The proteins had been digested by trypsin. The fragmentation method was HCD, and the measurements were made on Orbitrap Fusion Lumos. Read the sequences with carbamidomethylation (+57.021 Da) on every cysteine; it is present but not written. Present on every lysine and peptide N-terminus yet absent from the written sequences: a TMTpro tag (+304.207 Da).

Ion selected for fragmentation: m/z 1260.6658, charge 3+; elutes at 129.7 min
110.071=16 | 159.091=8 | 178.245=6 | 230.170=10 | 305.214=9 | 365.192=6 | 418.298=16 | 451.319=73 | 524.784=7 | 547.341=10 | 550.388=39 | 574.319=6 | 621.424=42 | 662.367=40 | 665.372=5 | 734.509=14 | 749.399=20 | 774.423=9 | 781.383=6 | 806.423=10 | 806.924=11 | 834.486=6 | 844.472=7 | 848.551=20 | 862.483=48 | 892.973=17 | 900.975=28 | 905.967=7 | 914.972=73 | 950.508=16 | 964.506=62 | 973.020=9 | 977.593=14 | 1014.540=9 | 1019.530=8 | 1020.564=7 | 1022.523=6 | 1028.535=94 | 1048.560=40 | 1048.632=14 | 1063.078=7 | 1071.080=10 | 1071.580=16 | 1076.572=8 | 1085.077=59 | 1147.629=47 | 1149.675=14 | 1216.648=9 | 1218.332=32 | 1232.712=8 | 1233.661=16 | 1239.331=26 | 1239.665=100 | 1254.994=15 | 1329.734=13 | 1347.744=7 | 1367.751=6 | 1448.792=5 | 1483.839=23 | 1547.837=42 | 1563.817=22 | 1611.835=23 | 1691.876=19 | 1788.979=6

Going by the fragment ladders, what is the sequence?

Given a precursor m/z of 1260.6658 and a charge of 3+, the neutral mass equals 3778.976 Da.

For the y series, read from the C-terminus and start from water plus a proton (19.018):
y1 451.319: +432.301 = K(+304.21)
y2 550.388: +99.069 = V
y3 621.424: +71.036 = A
y4 734.509: +113.085 = L/I
y5 848.551: +114.042 = N
y6 977.593: +129.042 = E
y7 1048.632: +71.039 = A
y8 1149.675: +101.043 = T
y10 1367.751: +218.076 = a gap that fits A + M(+15.99), or M + S (order open)
y12 1611.835: +244.084 = a gap that fits D + E, or M(+15.99) + P (order open)
Subtract the last y ion from the whole peptide (MH+): 2168.15 = a stretch of undetermined residues

Start at 1.007 (a proton) and follow the b series from the N-terminus:
b1 418.298: +417.291 = L/I with the terminal +304.21
b2 547.341: +129.043 = E
b3 662.367: +115.026 = D
b4 749.399: +87.032 = S
b5 862.483: +113.084 = L/I
b6 1048.560: +186.077 = W
b7 1147.629: +99.069 = V
b9 1347.744: +200.115 = a gap that fits L/I + S, or T + V (order open)
b10 1448.792: +101.048 = T
b11 1563.817: +115.025 = D
b12 1691.876: +128.059 = Q

Given the precursor mass, the b ion at 1691.876 and the y ion at 1611.835 break bonds that are 477.28 apart: a stretch of undetermined residues

What the steps support is LEDSLWV[200.115]TDQ[477.28][244.084][218.076]TAENLAVK; they leave the rest open. Read L as L or I.

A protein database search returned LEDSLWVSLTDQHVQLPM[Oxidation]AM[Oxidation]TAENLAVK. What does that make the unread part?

SL weighs 200.116, for the gap of 200.115.
HVQL weighs 477.270, for the gap of 477.28.
PM[Oxidation] weighs 244.088, for the gap of 244.084.
AM[Oxidation] weighs 218.073, for the gap of 218.076.
Peptide mass: 3778.977 Da (calculated).

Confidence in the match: secure
Peak annotations: H immonium (110.071) | W immonium (159.091) | tag ion (305.214) | internal QHV (365.192) | b1 (418.298) | y1 (451.319) | b2 (547.341) | y2 (550.388) | y3 (621.424) | b3 (662.367) | y4 (734.509) | b4 (749.399) | y12-CH4SO 2+ (774.423) | y12 2+ (806.423) | y12 2+ 13C (806.924) | a5 (834.486) | b5-H2O (844.472) | y5 (848.551) | b5 (862.483) | b13-H2O 2+ (905.967) | b13 2+ (914.972) | b14 2+ (964.506) | y6 (977.593) | b15-H2O 2+ (1019.530) | a6 (1020.564) | b15 2+ (1028.535) | b6 (1048.560) | y7 (1048.632) | b16-NH3 2+ (1076.572) | b16 2+ (1085.077) | b7 (1147.629) | y8 (1149.675) | b8-H2O (1216.648) | y9-CH4SO (1232.712) | p-CH4SO 3+ (1239.331) | p-CH4SO 3+ 13C (1239.665) | p-NH3 3+ (1254.994) | b9-H2O (1329.734) | b9 (1347.744) | y10 (1367.751) | b10 (1448.792) | y12-CH4SO (1547.837) | b11 (1563.817) | y12 (1611.835) | b12 (1691.876) | y14-CH4SO (1788.979)